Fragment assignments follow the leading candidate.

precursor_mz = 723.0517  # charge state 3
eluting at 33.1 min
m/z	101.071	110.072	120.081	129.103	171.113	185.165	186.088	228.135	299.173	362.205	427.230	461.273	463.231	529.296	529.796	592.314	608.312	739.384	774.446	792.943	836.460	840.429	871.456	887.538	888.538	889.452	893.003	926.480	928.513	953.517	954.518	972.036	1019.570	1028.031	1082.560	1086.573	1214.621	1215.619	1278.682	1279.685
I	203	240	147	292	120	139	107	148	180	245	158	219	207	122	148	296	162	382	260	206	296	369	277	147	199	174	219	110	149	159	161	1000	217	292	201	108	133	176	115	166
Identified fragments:
* 362.21 = y3 +NTK
* 461.27 = y4 +V
* 592.31 = y5 +M
* 739.38 = y6 +F
* 840.43 = y7 +T
* 953.52 = y8 +L
* 1082.56 = y9 +E
* 1278.68 = y11 +PV
* 171.11 = b2 +IG
* 299.17 = b3 +Q
* 427.23 = b4 +Q
* 889.45 = b8
* 1214.62 = b11 +PVE
* 129.10 = y1-H2O
* 926.48 = y16-NH3²⁺
* 186.09 = internal GQ
* 463.23 = internal PLHD
* 101.07 = Q immonium
* 110.07 = H immonium
* 120.08 = F immonium
* 954.52 = y8+i
* 1215.62 = b11+i
* 1279.69 = y11+i
First choice: IGQQPLHDPVELTFMVNTK
Estimated probability: 99%
Modified residues: none; Elemental formula: C97H155N25O29S; Monoisotopic mass: 2166.1143 Da; Error: +8.7 ppm; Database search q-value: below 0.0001; From protein: Multidrug resistance protein, putative (DVU_0061, Q72G02); Position in protein: 221-239; Organism: Nitratidesulfovibrio vulgaris; Precursor neutral mass: 2166.133 Da; Order not shown by the fragments: I1-G2, P5-D8, P9-V10, N17-K19

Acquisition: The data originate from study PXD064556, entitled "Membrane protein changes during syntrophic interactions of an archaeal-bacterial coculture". Organisms in this study: Nitratidesulfovibrio vulgaris str. Hildenborough and Methanococcus maripaludis S2. Sample conditions: material: whole cells; medium: CCMA medium, anaerobic, 37 °C; time: stationary phase. Enzyme used for proteolysis: trypsin. Spectra were recorded on Orbitrap Exploris 480 using HCD fragmentation.